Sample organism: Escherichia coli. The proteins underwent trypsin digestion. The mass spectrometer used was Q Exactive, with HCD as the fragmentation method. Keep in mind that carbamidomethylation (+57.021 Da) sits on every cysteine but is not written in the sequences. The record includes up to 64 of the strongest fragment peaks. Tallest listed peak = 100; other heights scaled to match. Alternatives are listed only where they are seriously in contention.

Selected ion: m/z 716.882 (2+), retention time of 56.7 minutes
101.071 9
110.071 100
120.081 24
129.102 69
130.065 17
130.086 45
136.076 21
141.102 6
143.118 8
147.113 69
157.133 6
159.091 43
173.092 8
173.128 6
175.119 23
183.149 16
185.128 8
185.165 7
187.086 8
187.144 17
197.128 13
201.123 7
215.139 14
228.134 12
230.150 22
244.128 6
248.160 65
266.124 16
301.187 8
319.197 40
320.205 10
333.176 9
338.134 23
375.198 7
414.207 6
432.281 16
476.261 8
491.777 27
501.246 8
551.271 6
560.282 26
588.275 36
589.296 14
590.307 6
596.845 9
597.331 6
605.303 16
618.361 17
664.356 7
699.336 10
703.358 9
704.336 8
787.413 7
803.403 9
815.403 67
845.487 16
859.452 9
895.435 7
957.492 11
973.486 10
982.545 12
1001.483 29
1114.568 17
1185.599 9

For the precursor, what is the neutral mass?
Mass (neutral) 1431.749 Da, computed as (m/z − 1.00728) × 2.

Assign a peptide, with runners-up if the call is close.
[Gln->pyro-Glu]-QEPLHQVWLATK, probability 99%

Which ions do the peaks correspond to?
imm Q (101.071); imm H (110.071); y1-H2O+ (129.102); y1-NH3+ (130.086); y1+ (147.113); int LA-CO (157.133); imm W (159.091); int AT (173.092); int LA (185.128); int QV (228.134); y2-H2O+ (230.150); y2+ (248.160); int HQ (266.124); y3-H2O+ (301.187); y3+ (319.197); b3+ (338.134); y4+ (432.281); int PLHQ (476.261); y8++ (491.777); b8++ (501.246); int HQVW (551.271); a5+ (560.282); b5+ (588.275); y10++ (596.845); y5+ (618.361); a7+ (787.413); b7+ (815.403); y7+ (845.487); a8+ (973.486); y8+ (982.545); b8+ (1001.483); b9+ (1114.568); b10+ (1185.599)

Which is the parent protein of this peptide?
Iron-sulfur cluster assembly protein CyaY (cyaY, Q8XAP0), residues 54 to 65.

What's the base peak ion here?
Identity of m/z 110.071: imm H - the immonium ion of histidine.